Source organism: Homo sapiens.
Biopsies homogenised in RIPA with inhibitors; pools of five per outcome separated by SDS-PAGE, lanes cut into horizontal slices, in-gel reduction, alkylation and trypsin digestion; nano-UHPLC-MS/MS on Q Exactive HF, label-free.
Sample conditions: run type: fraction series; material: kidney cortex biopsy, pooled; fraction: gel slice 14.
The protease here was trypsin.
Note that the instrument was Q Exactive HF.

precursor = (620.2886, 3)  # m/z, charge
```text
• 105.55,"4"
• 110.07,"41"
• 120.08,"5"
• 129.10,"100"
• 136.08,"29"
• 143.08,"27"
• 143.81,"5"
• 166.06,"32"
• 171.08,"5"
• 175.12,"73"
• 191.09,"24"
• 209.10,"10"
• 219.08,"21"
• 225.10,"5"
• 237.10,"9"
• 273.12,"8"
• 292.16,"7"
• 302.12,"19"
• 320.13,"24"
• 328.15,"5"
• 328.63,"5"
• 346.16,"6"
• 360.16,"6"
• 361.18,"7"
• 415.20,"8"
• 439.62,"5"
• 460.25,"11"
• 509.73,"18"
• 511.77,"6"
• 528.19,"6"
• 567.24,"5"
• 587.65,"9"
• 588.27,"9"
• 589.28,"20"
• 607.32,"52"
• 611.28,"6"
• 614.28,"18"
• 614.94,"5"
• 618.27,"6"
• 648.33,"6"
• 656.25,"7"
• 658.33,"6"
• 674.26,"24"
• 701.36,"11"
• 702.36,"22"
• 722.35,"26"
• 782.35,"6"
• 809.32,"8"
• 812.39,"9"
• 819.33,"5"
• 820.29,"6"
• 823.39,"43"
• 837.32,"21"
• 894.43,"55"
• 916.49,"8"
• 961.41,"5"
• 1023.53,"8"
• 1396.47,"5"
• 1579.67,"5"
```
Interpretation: (+27.99)-HAHGDQYKATDFVADR - leaning, 75%; alternatively something else - doubtful, 25%
Observed mass: 1857.844 Da
Peak annotations:
- 175.12: y1
- 361.18: y3
- 460.25: y4
- 607.32: y5
- 722.35: y6
- 823.39: y7
- 894.43: y8
- 511.77: y9 2+
- 166.06: b1
- 237.10: b2
- 674.26: b6
- 837.32: b7
- 273.12: y2-NH3
- 648.33: y11-H2O 2+
- 528.19: b5-H2O
- 656.25: b6-H2O
- 328.63: b6-H2O 2+
- 509.73: b9-H2O 2+
- 209.10: a2
- 346.16: a3
- 614.28: prec-H2O 3+
- 292.16: int YK
- 110.07: imm(H)
- 120.08: imm(F)
- 136.08: imm(Y)